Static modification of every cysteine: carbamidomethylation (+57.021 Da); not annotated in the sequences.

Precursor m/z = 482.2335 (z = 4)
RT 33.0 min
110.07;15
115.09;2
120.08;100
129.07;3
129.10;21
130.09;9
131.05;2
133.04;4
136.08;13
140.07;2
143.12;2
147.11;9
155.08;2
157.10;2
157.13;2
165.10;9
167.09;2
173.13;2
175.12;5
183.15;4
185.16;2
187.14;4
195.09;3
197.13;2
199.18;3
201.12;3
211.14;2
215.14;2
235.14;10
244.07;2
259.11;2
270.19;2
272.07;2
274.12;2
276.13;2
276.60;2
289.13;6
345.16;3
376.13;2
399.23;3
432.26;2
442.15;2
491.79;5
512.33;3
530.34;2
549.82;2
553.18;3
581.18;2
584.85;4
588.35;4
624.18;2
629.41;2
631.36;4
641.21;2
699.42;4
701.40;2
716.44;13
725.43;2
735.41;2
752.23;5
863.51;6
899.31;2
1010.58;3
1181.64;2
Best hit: FQCDGHGNFFSVRNLK
Conf.: 99%
Modifications: only the fixed ones
Formula: C85H124N26O24S
Calculated mass: 1924.9003 Da
Mass error: +2.4 ppm
Matched intensity: 59%
Bonds covered: 8 of 15
Measured neutral mass: 1924.905 Da
Peaks accounted for:
110.07;15 [immonium H]
115.09;2 [unassigned]
120.08;100 [immonium F]
129.07;3 [unassigned]
129.10;21 [y1-H2O]
130.09;9 [y1-NH3]
131.05;2 [unassigned]
133.04;4 [immonium C(cam)]
136.08;13 [unassigned]
140.07;2 [unassigned]
143.12;2 [unassigned]
147.11;9 [y1]
155.08;2 [unassigned]
157.10;2 [unassigned]
157.13;2 [unassigned]
165.10;9 [unassigned]
167.09;2 [int GH-CO]
173.13;2 [unassigned]
175.12;5 [unassigned]
183.15;4 [unassigned]
185.16;2 [unassigned]
187.14;4 [unassigned]
195.09;3 [int GH]
197.13;2 [unassigned]
199.18;3 [unassigned]
201.12;3 [unassigned]
211.14;2 [unassigned]
215.14;2 [unassigned]
235.14;10 [unassigned]
244.07;2 [unassigned]
259.11;2 [b2-NH3]
270.19;2 [unassigned]
272.07;2 [unassigned]
274.12;2 [unassigned]
276.13;2 [b2]
276.60;2 [unassigned]
289.13;6 [unassigned]
345.16;3 [unassigned]
376.13;2 [unassigned]
399.23;3 [unassigned]
432.26;2 [y7^2]
442.15;2 [unassigned]
491.79;5 [unassigned]
512.33;3 [y4-H2O]
530.34;2 [y4]
549.82;2 [unassigned]
553.18;3 [unassigned]
581.18;2 [unassigned]
584.85;4 [unassigned]
588.35;4 [unassigned]
624.18;2 [unassigned]
629.41;2 [y5]
631.36;4 [unassigned]
641.21;2 [unassigned]
699.42;4 [y6-NH3]
701.40;2 [unassigned]
716.44;13 [y6]
725.43;2 [unassigned]
735.41;2 [unassigned]
752.23;5 [unassigned]
863.51;6 [y7]
899.31;2 [b8-NH3]
1010.58;3 [y8]
1181.64;2 [y10]

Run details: Sample conditions: run type: standard. These are HCD spectra. Origin: chemical peptide synthesis.